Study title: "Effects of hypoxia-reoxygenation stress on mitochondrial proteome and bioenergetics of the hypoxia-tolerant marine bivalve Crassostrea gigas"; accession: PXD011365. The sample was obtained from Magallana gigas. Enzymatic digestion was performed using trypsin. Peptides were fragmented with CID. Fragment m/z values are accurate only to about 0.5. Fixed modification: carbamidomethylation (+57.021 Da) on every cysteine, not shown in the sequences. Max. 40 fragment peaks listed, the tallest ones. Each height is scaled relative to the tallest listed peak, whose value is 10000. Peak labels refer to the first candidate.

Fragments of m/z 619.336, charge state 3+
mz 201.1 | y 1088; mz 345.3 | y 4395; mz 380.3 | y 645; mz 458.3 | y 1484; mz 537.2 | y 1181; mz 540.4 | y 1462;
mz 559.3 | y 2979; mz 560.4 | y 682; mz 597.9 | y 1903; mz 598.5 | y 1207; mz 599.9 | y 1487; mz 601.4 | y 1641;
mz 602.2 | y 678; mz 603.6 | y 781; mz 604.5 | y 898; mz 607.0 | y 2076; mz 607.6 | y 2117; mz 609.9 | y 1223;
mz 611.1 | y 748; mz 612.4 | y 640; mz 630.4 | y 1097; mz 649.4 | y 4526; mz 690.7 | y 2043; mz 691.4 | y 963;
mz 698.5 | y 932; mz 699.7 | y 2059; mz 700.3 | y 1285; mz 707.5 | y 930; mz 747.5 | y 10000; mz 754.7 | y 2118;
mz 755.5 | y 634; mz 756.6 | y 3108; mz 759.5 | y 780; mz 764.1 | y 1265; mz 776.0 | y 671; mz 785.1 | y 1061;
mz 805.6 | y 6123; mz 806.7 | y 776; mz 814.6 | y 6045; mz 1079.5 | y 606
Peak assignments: 747.5 [b13-H2O 2+], 805.6 [y14-H2O 2+], 814.6 [y14 2+], 649.4 [b11 2+], 345.3 [y3], 756.6 [b13 2+], 559.3 [y5], 699.7 [b12 2+], 690.7 [b12-H2O 2+], 458.3 [y4], 540.4 [b9 2+], 764.1 [y13 2+], 630.4 [y6], 201.1 [a2], 785.1 [b14 2+], 698.5 [y12-H2O 2+], 707.5 [y12 2+], 759.5 [y7-H2O], 560.4 [y5 13C], 776.0 [b14-H2O 2+], 612.4 [y6-H2O], 1079.5 [b9]
Sequence: DITIQHLEEFATLGLR [0.99]
Monoisotopic mass: 1854.9840 Da
Intensity explained: 71%
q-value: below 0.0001
Stretches of unproven order: D1-I2, Q5-E9, L15-R16